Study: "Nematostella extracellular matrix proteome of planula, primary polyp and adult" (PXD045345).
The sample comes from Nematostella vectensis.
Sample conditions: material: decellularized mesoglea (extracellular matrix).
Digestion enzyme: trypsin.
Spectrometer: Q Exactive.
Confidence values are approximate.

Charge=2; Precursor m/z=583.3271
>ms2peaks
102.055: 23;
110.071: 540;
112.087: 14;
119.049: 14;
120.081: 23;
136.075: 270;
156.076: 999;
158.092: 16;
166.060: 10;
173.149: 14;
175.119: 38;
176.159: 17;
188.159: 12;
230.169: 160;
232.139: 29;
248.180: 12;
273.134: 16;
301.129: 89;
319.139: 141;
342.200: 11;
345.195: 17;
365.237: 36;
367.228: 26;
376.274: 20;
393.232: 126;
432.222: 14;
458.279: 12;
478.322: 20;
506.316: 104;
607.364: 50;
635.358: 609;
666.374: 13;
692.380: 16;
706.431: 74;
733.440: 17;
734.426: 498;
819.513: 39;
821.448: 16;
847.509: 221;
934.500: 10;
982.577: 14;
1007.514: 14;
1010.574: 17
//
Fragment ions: 156.076 [y1+] | 635.358 [b3+] | 110.071 [imm. H] | 734.426 [b4+] | 136.075 [imm. Y] | 847.509 [b5+] | 230.169 [intact tag] | 319.139 [y2+] | 393.232 [b1+] | 506.316 [b2+] | 301.129 [y2-H2O+] | 706.431 [a4+] | 607.364 [a3+] | 819.513 [a5+] | 365.237 [a1+] | 102.055 [imm. E] | 478.322 [a2+] | 1010.574 [b6+] | 982.577 [a6+] | 432.222 [y3+] | 342.200 [IEV internal]
Proposed peptides: {"[TMT6plex]-YIEVLYH": "high"}
Elemental formula: C54[13C]4H85N10[15N]O14
Monoisotopic mass: 1164.6382 Da
Precursor error: +1.2 ppm
Matched intensity: 92%
Measured neutral mass: 1164.640 Da